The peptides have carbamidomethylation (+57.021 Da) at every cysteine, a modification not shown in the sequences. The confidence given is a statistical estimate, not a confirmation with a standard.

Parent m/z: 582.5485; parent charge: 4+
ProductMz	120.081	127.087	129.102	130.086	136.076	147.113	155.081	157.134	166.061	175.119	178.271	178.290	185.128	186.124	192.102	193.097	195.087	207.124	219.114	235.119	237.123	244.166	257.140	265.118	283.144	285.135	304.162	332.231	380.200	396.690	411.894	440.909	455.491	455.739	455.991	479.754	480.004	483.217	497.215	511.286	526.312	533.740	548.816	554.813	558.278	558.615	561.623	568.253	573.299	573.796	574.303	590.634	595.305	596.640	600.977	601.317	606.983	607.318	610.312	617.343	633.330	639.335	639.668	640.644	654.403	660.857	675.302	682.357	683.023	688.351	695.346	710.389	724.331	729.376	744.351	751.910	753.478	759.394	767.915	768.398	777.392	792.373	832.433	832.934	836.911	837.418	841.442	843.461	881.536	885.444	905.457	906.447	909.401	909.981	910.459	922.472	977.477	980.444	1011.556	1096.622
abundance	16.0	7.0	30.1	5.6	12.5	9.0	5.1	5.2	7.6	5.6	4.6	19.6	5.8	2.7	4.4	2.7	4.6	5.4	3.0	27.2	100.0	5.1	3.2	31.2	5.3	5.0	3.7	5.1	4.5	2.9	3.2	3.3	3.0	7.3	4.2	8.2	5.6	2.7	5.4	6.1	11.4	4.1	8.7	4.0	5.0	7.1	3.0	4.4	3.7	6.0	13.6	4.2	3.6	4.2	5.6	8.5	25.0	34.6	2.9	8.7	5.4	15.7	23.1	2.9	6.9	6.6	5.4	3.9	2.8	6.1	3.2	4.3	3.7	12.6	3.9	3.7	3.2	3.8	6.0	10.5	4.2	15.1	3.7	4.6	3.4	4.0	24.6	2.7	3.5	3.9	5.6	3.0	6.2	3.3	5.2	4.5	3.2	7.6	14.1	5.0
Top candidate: TYFPHFDVSHGSAQVKGHGKK, very strong
Mods: none
Formula: C106H155N31O29
Explained intensity: 59%
Bond coverage: 15 of 20
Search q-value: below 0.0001
Annotation: 147.113 y1 | 332.231 y3 | 526.312 y5 | 654.403 y6 | 753.478 y7 | 881.536 y8 | 1096.622 y11 | 548.816 y11++ | 617.343 y12++ | 411.894 y12+++ | 660.857 y13++ | 440.909 y13+++ | 710.389 y14++ | 767.915 y15++ | 841.442 y16++ | 909.981 y17++ | 606.983 y17+++ | 639.335 y18+++ | 479.754 y18++++ | 688.351 y19+++ | 265.118 b2 | 129.102 y1-H2O | 130.086 y1-NH3 | 759.394 y15-NH3++ | 832.433 y16-H2O++ | 832.934 y16-NH3++ | 237.123 a2 | 186.124 internal-KG | 195.087 internal-HG | 207.124 internal-PH-CO | 235.119 internal-PH | 257.140 internal-HF-CO | 285.135 internal-HF | 497.215 internal-PHFD | 120.081 immonium F | 136.076 immonium Y | 480.004 y18++++ isotope | 607.318 y17+++ isotope | 639.668 y18+++ isotope

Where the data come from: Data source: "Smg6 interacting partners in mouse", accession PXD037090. organism=Mus musculus. Proteins were digested with trypsin. Tandem mass spectra were obtained on LTQ Orbitrap Elite by means of HCD fragmentation.